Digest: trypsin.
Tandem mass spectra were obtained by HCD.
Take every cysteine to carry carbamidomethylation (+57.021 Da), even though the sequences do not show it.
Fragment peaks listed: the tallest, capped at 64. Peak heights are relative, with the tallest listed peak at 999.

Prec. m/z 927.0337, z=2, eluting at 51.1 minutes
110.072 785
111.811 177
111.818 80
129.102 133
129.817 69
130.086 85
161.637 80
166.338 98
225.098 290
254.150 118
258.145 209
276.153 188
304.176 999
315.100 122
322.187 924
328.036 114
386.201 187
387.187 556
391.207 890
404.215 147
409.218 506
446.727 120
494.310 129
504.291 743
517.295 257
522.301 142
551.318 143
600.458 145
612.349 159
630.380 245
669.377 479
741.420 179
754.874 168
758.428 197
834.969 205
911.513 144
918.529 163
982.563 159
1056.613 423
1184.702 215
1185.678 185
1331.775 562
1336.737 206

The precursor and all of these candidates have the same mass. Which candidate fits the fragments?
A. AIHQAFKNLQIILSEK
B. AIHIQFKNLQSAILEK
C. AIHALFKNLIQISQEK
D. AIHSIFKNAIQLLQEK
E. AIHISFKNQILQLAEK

D; AIHSIFKNAIQLLQEK.

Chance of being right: 99%
Assigned peaks:
imm. H	110.072
y1-H2O	129.102
y1-NH3	130.086
int. HS	225.098
y2-H2O	258.145
y2	276.153
b3-H2O	304.176
b3	322.187
y3-H2O	386.201
y3-NH3	387.187
b4-H2O	391.207
y3	404.215
b4	409.218
a5	494.310
b5-H2O	504.291
y4	517.295
b5	522.301
b11++	612.349
y5	630.380
b6	669.377
y6-NH3	741.420
y6	758.428
y14++	834.969
b8	911.513
p-NH3++	918.529
b9	982.563
y9	1056.613
y10	1184.702
y11	1331.775